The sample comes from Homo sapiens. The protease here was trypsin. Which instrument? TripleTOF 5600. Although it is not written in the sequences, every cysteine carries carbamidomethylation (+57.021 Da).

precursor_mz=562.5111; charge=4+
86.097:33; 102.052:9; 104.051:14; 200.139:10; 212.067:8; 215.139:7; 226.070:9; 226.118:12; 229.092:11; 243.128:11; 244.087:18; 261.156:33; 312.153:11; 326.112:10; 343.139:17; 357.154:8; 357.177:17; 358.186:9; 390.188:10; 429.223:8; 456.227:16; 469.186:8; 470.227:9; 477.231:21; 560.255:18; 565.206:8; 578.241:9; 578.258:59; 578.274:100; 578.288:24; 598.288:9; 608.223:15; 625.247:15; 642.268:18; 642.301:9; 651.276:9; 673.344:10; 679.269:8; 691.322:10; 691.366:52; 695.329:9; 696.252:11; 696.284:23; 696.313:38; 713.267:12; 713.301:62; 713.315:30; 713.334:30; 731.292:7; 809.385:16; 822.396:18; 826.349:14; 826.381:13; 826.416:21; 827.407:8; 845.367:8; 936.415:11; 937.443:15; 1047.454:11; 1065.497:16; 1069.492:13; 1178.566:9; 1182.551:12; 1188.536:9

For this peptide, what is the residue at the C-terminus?
Residue: lysine (K).

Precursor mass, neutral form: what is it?
Multiplying (m/z − 1.00728) by 4 gives a neutral mass of 2246.015 Da.

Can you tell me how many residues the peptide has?
The peptide is 20 residues long.

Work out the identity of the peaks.
86.10 (imm. L/I) | 104.05 (imm. M) | 212.07 (b2-NH3) | 215.14 (int(LT)) | 229.09 (b2) | 261.16 (y2) | 326.11 (b3-NH3) | 343.14 (b3) | 357.18 (int(IEN)) | 456.23 (b4) | 477.23 (y4) | 578.27 (y5) | 625.25 (b6-NH3) | 673.34 (y6-H2O) | 691.37 (y6) | 696.28 (b7-NH3) | 713.32 (b7) | 809.39 (b8-NH3) | 822.40 (y7) | 826.42 (b8) | 937.44 (b9-H2O) | 1065.50 (y9) | 1069.49 (b10) | 1178.57 (y10)

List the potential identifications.
NNNIDAAIENIENMLTSENK
Assignment confidence: near certain

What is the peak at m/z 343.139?
The peak at m/z 343.139 is the ion b3, which here means the first 3 residues (NNN), charge 1+.